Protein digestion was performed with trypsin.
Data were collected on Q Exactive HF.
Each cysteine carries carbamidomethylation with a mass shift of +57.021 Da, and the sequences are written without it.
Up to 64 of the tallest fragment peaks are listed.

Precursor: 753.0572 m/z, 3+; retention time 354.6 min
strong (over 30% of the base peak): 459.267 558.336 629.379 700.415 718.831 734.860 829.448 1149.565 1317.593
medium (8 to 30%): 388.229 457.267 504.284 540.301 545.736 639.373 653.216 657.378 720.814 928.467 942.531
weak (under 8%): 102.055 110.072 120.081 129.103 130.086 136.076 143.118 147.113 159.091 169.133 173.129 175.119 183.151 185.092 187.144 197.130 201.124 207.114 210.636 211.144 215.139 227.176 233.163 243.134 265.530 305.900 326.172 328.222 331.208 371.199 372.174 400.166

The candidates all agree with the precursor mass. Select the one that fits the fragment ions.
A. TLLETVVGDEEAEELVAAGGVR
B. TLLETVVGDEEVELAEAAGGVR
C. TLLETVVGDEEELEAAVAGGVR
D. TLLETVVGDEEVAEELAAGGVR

C - TLLETVVGDEEELEAAVAGGVR. Matched b and y ions stand at 9 for A, 8 for B, 13 for C and 8 for D.

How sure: 99%
Fragment matches:
102.055  imm(E)
173.129  TV-CO internal
175.119  y1
187.144  a2
197.130  b2-H2O
201.124  TV internal
215.139  b2
227.176  LL internal
243.134  LE internal
328.222  b3
331.208  y3
371.199  y4-NH3
372.174  EEL internal
388.229  y4
457.267  b4
459.267  y5
540.301  b5-H2O
558.336  y6
629.379  y7
639.373  b6-H2O
657.378  b6
700.415  y8
829.448  y9
942.531  y10